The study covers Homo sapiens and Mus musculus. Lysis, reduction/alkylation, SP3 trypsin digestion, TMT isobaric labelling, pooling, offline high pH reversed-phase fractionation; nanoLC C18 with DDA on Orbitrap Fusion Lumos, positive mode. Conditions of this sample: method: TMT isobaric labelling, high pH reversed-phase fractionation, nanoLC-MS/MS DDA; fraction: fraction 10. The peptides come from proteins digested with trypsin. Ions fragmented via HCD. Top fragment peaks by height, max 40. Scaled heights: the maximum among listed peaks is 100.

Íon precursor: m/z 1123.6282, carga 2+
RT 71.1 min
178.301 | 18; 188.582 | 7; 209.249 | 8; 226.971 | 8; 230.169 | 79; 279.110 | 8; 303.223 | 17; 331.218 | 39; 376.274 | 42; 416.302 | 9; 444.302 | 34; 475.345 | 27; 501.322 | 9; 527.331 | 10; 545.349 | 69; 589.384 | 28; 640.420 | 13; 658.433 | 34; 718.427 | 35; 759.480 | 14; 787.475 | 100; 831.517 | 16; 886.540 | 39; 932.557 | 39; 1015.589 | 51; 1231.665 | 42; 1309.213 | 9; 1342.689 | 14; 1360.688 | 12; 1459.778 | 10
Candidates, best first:
  [TMT6plex]-TITLEVEPSDTIENVK[TMT6plex]: very high
Chemical formula: C93[13C]8H170N20[15N]2O34
Precursor mass error: -1.8 ppm
Intensity explained: 91%
Cleavages seen: 13 of 15
Ions assigned:
- b5, 787.475
- intact tag, 230.169
- b3, 545.349
- b7, 1015.589
- y1, 376.274
- y9, 1231.665
- b1, 331.218
- y6, 932.557
- b6, 886.540
- y4, 718.427
- b4, 658.433
- b2, 444.302
- y3, 589.384
- y2, 475.345
- a1, 303.223
- y5, 831.517
- y10-H2O, 1342.689
- a5, 759.480
- b4-H2O, 640.420
- y11, 1459.778
- b3-H2O, 527.331
- a2, 416.302